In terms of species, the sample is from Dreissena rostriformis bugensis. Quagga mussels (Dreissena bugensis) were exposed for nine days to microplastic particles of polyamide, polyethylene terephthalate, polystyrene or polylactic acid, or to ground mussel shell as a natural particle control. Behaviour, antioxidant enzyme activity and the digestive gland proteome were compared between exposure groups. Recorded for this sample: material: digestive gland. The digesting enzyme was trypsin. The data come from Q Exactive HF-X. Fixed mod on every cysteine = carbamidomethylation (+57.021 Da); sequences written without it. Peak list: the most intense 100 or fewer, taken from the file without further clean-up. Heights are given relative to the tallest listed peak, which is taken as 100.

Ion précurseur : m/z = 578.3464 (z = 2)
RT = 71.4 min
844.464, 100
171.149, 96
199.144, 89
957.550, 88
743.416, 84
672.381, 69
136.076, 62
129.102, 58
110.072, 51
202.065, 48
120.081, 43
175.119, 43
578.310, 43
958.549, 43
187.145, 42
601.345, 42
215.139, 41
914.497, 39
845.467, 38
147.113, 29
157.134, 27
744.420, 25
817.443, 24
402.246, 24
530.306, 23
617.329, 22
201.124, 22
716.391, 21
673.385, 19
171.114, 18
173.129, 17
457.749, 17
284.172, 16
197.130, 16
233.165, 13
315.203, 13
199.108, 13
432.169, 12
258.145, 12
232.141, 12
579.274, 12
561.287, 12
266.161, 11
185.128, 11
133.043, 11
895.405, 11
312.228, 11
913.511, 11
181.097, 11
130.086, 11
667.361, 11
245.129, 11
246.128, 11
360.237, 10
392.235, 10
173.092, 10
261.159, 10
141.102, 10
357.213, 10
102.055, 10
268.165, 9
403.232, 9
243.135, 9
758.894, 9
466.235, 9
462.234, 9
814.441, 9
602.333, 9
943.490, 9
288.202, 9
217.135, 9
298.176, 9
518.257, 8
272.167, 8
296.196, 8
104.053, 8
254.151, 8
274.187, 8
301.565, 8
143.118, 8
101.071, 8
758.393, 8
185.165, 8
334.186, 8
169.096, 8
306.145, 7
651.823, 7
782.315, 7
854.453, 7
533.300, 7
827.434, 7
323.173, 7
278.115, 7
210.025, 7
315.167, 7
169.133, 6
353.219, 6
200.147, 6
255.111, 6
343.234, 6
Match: VVLTAAAQGIGR [very strong, 99%]
Modifications: none
Calculated monoisotopic mass: 1154.6772 Da
Intensity explained: 41%
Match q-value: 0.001
Assignments:
  175.119 y1 +R
  232.141 y2 +G
  402.246 y4 +GI
  530.306 y5 +Q
  601.345 y6 +A
  672.381 y7 +A
  743.416 y8 +A
  844.464 y9 +T
  957.550 y10 +L
  199.144 b2 +VV
  312.228 b3 +L
  827.434 y9-NH3
  171.149 a2
  315.167 internal-TAAA
  357.213 internal-LTAA
  101.071 immonium Q
  200.147 b2 13C
  673.385 y7 13C
  744.420 y8 13C
  845.467 y9 13C
  958.549 y10 13C